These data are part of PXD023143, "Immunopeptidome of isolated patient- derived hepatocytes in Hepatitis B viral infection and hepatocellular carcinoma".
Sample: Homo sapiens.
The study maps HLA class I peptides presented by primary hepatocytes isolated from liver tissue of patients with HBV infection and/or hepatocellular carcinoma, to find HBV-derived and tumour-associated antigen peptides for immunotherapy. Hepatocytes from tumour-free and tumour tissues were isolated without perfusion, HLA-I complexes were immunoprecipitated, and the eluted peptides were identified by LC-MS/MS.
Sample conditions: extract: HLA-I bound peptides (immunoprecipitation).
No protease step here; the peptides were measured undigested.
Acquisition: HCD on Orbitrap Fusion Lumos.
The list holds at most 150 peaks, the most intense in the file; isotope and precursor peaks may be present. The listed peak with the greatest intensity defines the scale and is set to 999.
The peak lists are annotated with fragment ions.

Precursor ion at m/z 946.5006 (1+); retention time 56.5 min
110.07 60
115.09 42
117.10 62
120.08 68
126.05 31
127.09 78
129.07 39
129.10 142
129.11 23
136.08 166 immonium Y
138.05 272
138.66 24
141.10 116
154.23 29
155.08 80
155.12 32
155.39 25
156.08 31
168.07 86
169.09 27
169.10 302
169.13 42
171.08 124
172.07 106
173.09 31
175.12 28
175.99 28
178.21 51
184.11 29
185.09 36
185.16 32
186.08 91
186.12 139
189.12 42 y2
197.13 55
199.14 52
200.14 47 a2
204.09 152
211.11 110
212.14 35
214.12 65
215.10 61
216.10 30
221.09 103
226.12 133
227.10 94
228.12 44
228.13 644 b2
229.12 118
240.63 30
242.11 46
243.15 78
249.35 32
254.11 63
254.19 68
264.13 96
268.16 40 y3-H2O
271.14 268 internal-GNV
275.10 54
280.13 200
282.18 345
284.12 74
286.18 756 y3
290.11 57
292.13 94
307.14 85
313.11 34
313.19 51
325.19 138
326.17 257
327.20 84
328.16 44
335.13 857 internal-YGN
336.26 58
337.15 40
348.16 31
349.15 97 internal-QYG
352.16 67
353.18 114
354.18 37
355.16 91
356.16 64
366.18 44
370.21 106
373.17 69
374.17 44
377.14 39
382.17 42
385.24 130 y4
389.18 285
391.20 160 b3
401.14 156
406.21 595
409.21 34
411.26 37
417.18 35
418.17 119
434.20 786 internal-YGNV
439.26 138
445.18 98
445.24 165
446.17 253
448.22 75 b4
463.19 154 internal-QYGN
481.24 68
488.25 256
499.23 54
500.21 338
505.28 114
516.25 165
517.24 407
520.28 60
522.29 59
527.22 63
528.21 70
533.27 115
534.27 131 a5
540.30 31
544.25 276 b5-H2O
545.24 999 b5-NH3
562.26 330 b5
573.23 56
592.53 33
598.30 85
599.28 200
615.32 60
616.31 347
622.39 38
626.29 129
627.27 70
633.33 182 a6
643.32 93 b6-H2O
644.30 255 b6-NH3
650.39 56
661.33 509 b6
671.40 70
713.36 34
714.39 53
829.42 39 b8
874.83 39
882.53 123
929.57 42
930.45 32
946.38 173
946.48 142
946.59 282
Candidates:
- VQYGNVPAV	99%
PTMs: none
Chemical formula: C43H67N11O13
Precursor mass error: +1.4 ppm
Matched intensity: 37%
Bonds covered: 7 of 8
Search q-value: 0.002
Precursor neutral mass: 945.493 Da
Stretches of unproven order: V1-Q2